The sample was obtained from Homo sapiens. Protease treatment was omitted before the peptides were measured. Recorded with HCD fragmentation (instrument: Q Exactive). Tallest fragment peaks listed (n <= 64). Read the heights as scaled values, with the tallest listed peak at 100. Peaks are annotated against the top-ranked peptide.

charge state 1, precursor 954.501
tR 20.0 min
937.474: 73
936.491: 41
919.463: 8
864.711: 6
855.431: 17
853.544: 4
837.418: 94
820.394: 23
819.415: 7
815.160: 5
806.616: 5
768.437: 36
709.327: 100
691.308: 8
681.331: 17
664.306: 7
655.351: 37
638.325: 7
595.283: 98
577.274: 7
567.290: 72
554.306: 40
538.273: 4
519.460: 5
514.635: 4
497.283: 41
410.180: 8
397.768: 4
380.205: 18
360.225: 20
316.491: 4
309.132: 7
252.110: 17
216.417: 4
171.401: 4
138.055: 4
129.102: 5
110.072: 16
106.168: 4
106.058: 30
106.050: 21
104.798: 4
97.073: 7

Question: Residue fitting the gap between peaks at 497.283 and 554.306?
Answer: Observed 57.023, residue mass 57.021, matched to glycine (G).

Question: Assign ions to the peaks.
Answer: 360.225 = y3 +NKV, 497.283 = y4 +H, 554.306 = y5 +G, 655.351 = y6 +T, 768.437 = y7 +I, 595.283 = b6, 709.327 = b7 +N, 837.418 = b8 +K, 638.325 = y6-17, 577.274 = b6-18, 691.308 = b7-18, 819.415 = b8-18, 820.394 = b8-17, 567.290 = a6, 681.331 = a7, 936.491 = parent-18, 937.474 = parent-17, 252.110 = HN internal, 309.132 = GHN internal, 380.205 = HNK internal, 410.180 = TGHN internal, 110.072 = imm(H)

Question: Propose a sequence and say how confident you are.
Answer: {"GEITGHNKV": "99%"}

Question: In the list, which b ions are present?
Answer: b6, b7 and b8.

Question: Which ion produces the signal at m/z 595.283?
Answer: Ion: b6. m/z: 595.283. Corresponds to the first 6 residues (GEITGH), charge 1+.